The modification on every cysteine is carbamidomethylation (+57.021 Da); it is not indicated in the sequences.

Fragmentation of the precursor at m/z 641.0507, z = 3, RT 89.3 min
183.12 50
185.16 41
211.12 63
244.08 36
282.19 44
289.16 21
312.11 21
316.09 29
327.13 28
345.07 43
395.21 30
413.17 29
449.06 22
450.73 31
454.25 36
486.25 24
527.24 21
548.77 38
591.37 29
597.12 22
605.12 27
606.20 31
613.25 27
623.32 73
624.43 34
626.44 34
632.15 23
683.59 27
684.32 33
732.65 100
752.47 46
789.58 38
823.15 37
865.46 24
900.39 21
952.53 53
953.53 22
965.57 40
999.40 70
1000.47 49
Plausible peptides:
* AGDTIVLN(deam)AISILGKPLPK	likely
Measured neutral mass: 1920.130 Da
Fragment ions: 244.08 -> y2 or b3, 327.13 -> b4-H2O, 345.07 -> b4, 454.25 -> y4, 626.44 -> y12²⁺, 732.65 -> y14²⁺, 752.47 -> y7, 865.46 -> y8, 952.53 -> y9, 953.53 -> y9 13C

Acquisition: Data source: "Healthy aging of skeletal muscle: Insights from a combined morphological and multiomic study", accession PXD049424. The sample was sourced from Homo sapiens. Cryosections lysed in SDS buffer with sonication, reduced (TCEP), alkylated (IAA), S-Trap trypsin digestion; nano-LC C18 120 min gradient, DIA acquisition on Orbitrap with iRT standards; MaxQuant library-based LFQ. Recorded for this sample: material: skeletal muscle biopsy; clinical group: healthy (no neuromuscular disorder); extract: whole tissue protein lysate, tryptic digest. Proteins were cut into peptides with trypsin. The instrument in this experiment was Orbitrap Fusion Lumos; ions were fragmented by HCD. Fragment tolerance: 0.5 m/z.